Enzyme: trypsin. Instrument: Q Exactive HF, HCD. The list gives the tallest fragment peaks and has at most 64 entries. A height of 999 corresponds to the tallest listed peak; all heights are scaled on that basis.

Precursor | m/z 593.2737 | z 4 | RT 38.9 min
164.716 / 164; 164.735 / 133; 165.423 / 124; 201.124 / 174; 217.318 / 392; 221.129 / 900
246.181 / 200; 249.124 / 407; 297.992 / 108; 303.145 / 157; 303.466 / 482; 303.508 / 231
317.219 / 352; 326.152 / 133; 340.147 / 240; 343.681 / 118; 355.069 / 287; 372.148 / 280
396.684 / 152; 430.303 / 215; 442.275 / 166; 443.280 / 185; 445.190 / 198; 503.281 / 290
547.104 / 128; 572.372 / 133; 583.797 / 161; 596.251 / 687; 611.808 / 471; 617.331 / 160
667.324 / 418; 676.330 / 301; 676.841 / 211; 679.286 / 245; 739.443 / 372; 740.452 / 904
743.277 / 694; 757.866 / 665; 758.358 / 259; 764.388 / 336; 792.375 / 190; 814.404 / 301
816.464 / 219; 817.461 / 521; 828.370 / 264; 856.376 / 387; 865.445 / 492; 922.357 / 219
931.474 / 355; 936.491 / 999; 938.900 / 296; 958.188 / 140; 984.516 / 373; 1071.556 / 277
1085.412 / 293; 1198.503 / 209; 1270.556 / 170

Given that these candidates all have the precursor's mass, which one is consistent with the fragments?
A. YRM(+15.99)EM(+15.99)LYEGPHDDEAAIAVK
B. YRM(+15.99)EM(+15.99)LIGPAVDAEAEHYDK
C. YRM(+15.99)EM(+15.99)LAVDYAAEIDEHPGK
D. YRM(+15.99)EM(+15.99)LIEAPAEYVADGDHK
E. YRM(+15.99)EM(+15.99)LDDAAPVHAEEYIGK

Candidate A. Matching the b and y ions to the spectrum gives 12 for A, 6 for B, 6 for C, 6 for D and 7 for E.

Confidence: firm, 99%
Fragment assignments: 596.251 -> b4, 757.866 -> y14++, 611.808 -> y12++, 667.324 -> y13-H2O++, 856.376 -> b6, 931.474 -> y9, 317.219 -> y3, 676.330 -> y13++, 814.404 -> y15++, 372.148 -> b5++, 679.286 -> b5-CH4SO, 430.303 -> y4, 246.181 -> y2, 792.375 -> b6-CH4SO, 303.145 -> b2-NH3, 572.372 -> y6